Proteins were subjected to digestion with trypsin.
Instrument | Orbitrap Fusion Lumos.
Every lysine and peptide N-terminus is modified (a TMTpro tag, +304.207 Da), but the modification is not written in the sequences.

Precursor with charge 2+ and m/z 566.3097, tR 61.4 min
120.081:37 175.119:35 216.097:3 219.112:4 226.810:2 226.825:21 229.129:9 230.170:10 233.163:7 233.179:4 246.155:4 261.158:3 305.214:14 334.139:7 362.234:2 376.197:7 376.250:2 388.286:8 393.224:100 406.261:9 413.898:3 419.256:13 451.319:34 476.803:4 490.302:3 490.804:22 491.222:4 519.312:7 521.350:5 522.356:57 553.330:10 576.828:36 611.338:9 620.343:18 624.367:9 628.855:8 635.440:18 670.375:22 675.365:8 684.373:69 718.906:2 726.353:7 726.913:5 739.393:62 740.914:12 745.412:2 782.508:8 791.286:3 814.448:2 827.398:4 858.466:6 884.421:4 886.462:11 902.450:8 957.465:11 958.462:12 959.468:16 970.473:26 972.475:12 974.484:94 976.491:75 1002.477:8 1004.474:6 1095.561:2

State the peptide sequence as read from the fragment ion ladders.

Precursor m/z = 566.3097, charge = 2+, neutral mass = 1130.605 Da.

The y ions, taken from the C-terminus, build up from water plus a proton (19.018):
y1 175.119: +156.101 = R
y2 246.155: +71.036 = A
y3 393.224: +147.069 = F
y? 726.353: +333.129 = maybe F + W, or M(+15.99) + W; order not shown
Subtracting the last y ion from MH+: 405.26 = T with the terminal +304.21

The b series is read from the N-terminus and starts from a proton (1.007):
b1 406.261: +405.254 = T with the terminal +304.21
b2 553.330: +147.069 = F
b3 624.367: +71.037 = A
b4 739.393: +115.026 = D
b5 886.462: +147.069 = F
Last b ion to MH+ minus water: 227.14 = maybe A + R, or L/I + N, or Q + V; order not shown

The matched peptide reads TFADFAR and has a calculated mass of 1130.604 Da.

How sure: 0.98
Fragment matches:
120.081: immonium F
175.119: y1
229.129: y2-17
246.155: y2
305.214: whole tag
334.139: int(FAD)
376.197: y3-17
393.224: y3
406.261: b1
491.222: y4-17
553.330: b2
624.367: b3
726.353: y6
739.393: b4
858.466: a5
886.462: b5